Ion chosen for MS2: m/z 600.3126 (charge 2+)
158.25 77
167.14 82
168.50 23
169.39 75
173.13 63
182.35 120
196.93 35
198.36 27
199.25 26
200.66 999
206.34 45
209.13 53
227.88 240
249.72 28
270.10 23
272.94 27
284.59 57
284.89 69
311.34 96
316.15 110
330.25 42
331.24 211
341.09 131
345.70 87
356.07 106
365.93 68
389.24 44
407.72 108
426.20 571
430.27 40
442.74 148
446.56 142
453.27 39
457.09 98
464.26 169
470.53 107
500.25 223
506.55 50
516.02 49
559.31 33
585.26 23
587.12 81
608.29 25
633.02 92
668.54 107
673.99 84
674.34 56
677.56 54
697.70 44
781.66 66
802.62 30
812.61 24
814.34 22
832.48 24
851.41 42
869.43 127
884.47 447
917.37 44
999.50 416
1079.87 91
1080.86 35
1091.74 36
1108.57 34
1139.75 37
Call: SIN[+0.9840]PLDEVPSK
Match confidence: 0.99
Molecular formula: C52H86N12O20; Error: +2.1 ppm; Share of listed intensity explained: 25%; Bonds covered: 6 of 10; Measured neutral mass: 1198.611 Da
Marked peaks: 884.47 y8, 999.50 y9, 500.25 y9²⁺, 442.74 y8²⁺, 869.43 b8, 316.15 b3, 173.13 a2, 674.34 y6, 430.27 y4, 559.31 y5

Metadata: Sample source (organism): Bombyx mori. The enzyme used for digestion was trypsin. Measurements were performed with LTQ Orbitrap as the instrument.